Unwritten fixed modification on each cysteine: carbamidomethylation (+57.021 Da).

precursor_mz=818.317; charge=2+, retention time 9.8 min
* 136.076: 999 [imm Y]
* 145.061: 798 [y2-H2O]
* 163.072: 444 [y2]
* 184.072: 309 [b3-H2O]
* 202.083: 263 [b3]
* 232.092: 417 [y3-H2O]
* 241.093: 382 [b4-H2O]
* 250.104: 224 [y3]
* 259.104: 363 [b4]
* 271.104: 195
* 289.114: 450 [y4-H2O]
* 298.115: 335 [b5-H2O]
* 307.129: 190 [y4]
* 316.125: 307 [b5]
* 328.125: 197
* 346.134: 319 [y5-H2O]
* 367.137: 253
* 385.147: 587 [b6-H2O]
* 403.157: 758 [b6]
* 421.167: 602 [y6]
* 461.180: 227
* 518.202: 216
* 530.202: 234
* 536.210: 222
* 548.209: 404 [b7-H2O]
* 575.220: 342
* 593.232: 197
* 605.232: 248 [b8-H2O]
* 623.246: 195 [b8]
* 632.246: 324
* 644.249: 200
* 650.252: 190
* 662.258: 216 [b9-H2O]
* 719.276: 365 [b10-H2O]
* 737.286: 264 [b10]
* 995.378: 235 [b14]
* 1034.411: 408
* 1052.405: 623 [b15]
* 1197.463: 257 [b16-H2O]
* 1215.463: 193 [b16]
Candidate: GGSGGSYGGGGSGGGYGGGSGS
Match confidence: 99%
Mods: none
Explained intensity: 77%
Bonds covered: 12 of 21
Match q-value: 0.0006
Protein's organism: Homo sapiens
Order not fixed by the main ion series: G1-S3, Y7-G8, G11-G14, G21-S22

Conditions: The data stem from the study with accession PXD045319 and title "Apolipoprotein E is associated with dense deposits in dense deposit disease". Source organism: Homo sapiens. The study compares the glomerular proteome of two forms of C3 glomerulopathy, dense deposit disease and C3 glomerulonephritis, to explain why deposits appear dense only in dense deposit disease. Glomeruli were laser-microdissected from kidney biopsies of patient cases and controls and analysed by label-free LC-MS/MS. The proteins were cleaved with trypsin.